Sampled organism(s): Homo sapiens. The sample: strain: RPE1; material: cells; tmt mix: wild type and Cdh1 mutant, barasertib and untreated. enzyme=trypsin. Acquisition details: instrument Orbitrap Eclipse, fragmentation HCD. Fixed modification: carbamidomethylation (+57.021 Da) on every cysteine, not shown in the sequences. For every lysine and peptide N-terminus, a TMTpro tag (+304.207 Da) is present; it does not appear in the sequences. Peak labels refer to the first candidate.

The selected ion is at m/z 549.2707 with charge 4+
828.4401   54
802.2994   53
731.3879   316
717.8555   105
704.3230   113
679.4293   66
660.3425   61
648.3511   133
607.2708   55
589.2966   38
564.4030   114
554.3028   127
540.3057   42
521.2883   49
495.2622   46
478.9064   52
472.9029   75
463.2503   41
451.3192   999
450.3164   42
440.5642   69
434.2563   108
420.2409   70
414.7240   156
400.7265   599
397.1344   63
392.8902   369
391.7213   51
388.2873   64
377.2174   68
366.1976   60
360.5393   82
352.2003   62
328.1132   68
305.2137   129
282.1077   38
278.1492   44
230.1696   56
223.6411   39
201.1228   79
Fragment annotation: 451.3192 [y1] | 564.4030 [y2] | 679.4293 [y3] | 434.2563 [b1] | 648.3511 [b3] | 731.3879 [b4-H3PO4] | 828.4401 [b5-H3PO4] | 521.2883 [a2] | 328.1132 [int(PDD)] | 305.2137 [tag ion]
Shortlist:
- EDVT(+79.97)PPLS(+79.97)PDDLK (confidence 0.99)
Intensity explained: 42% | Backbone bonds with an ion: 5 of 12 | Taxon: Homo sapiens | Precursor neutral mass: 2193.054 Da